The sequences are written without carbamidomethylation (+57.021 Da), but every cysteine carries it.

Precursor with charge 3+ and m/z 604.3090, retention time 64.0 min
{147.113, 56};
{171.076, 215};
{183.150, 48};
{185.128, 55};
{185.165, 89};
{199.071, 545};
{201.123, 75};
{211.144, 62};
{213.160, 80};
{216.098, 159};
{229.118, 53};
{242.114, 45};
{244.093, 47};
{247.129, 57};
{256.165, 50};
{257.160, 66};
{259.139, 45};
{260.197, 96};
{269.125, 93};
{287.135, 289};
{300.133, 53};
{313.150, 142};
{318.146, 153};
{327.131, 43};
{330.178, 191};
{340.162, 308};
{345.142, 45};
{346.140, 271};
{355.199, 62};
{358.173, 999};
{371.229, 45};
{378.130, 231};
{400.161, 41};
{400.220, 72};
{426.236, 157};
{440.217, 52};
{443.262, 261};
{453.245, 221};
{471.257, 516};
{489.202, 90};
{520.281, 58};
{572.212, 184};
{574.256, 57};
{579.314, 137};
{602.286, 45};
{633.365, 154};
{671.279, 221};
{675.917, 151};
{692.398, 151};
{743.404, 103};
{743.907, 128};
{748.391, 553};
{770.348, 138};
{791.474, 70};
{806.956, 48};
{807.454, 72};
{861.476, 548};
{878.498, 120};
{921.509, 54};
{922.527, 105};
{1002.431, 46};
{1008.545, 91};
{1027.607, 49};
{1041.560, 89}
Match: [+27.9949]-HYAGDVVYSVIGFIDK [fairly confident]
Chemical formula: C85H123N19O25; Precursor mass error: +6.3 ppm; Matched intensity: 24%; Backbone bonds with an ion: 9 of 15; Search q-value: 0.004; Protein match: Unconventional myosin-Id (MYO1D, O94832); Protein positions: 507-522; Species: Homo sapiens; Neutral mass: 1809.905 Da
Fragment annotation:
- 147.113: y1
- 400.161: b3
- 471.257: y13(3+)
- 572.212: b5
- 579.314: y5
- 671.279: b6
- 692.398: y6
- 770.348: b7
- 791.474: y7
- 861.476: y8-NH3
- 878.498: y8
- 1002.431: b9-H2O
- 1041.560: y9

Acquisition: This sample is of Homo sapiens origin. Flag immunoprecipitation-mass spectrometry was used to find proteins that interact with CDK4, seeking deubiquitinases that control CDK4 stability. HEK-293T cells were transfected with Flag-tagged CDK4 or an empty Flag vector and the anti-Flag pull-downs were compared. The digestion used trypsin. MS instrument: Orbitrap Fusion Lumos | fragmentation: HCD.